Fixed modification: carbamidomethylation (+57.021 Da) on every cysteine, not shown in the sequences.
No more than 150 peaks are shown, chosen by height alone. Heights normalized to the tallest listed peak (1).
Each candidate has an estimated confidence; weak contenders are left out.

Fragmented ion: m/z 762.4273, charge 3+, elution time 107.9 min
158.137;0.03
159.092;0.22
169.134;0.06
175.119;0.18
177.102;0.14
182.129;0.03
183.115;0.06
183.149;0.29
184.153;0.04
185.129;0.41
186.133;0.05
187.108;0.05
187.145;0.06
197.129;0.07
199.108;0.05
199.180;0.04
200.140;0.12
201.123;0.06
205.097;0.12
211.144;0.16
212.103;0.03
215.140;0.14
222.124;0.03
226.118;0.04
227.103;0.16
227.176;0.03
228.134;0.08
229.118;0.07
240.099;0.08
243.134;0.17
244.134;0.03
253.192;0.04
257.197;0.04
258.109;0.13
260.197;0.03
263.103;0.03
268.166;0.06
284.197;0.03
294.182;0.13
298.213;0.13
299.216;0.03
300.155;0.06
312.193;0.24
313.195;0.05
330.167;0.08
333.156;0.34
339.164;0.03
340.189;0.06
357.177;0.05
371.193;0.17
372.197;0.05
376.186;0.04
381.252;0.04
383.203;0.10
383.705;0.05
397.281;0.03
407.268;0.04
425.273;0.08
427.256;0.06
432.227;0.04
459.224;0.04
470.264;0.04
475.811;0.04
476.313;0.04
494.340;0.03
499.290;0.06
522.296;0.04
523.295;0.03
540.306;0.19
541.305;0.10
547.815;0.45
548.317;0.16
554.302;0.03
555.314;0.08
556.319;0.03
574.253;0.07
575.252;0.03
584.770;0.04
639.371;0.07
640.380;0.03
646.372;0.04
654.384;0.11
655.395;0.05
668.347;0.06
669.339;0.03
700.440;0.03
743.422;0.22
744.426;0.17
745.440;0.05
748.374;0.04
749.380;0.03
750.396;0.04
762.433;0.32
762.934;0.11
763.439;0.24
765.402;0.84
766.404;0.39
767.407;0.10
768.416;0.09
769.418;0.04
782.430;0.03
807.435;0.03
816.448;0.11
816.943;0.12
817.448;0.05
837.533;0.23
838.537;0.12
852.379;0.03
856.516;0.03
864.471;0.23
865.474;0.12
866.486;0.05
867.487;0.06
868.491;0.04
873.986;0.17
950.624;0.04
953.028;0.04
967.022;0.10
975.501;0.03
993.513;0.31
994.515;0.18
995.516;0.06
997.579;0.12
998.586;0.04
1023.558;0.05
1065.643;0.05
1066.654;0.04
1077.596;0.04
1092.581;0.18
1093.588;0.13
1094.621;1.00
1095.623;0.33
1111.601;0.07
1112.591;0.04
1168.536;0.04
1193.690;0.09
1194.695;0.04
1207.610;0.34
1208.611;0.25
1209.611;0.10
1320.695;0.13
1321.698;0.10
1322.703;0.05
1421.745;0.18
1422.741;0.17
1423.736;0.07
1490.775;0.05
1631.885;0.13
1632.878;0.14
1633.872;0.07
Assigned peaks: y1 (175.119) | y4 (554.302) | y5 (668.347) | y6 (765.402) | y6^2 (383.203) | y7 (864.471) | y8 (993.513) | y9 (1092.581) | y10 (1207.610) | y11 (1320.695) | y12 (1421.745) | y14 (1631.885) | y14^2 (816.448) | b2 (185.129) | b3 (298.213) | b4 (427.256) | b5 (555.314) | b6 (654.384) | b11 (1193.690) | y6-NH3 (748.374) | y8-H2O (975.501) | y14-H2O^2 (807.435) | internal PIT-H2O (294.182) | internal PIT (312.193) | internal TID (330.167) | internal EQV (357.177) | internal LEQ (371.193) | internal PITI (425.273) | internal LEQV (470.264) | internal PITID (540.306) | internal PITIDV (639.371) | b2+i (186.133) | b3+i (299.216) | internal PIT+i (313.195) | internal LEQ+i (372.197) | y6^2+i (383.705) | internal PITID+i (541.305) | b5+i (556.319) | internal PITIDV+i (640.380) | y6-NH3+i (749.380) | y6+i (766.404) | y6+2i (767.407) | y6+3i (768.416) | y14^2+i (816.943) | y14^2+2i (817.448) | y7+i (865.474) | y8+i (994.515) | y8+2i (995.516) | y9+i (1093.588) | b11+i (1194.695) | y10+i (1208.611) | y10+2i (1209.611) | y11+i (1321.698) | y11+2i (1322.703) | y12+i (1422.741) | y12+2i (1423.736) | y14+i (1632.878) | y14+2i (1633.872)
Peptide candidates:
#1 ALLEQVPITIDVEVPNELHR | good, 90%
Modified residues: none; Elemental formula: C102H169N27O32; Monoisotopic mass: 2284.2427 Da; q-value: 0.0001; Protein: K Homology domain-containing protein (A0A8R2QUL6); Protein positions: 946-965; Organism: Bombyx mori; Precursor neutral mass: 2284.260 Da
Further peaks fit a co-eluting peptide: GFQVPPAELEAVLR/2 at m/z 763.42, with b2 (205.097) | b3 (333.156) | b4 (432.227) | y6 (700.440) | y10 (1094.621)

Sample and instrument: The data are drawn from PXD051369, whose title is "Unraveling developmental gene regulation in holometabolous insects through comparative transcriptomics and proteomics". organism=Bombyx mori. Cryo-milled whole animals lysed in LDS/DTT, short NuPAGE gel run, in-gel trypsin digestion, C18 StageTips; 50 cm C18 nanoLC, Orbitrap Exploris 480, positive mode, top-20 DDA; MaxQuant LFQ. The sample: material: whole animal; time: egg, freshly laid (white); stage: egg. Digestion protease: trypsin. Acquisition details: instrument Orbitrap Exploris 480, fragmentation HCD.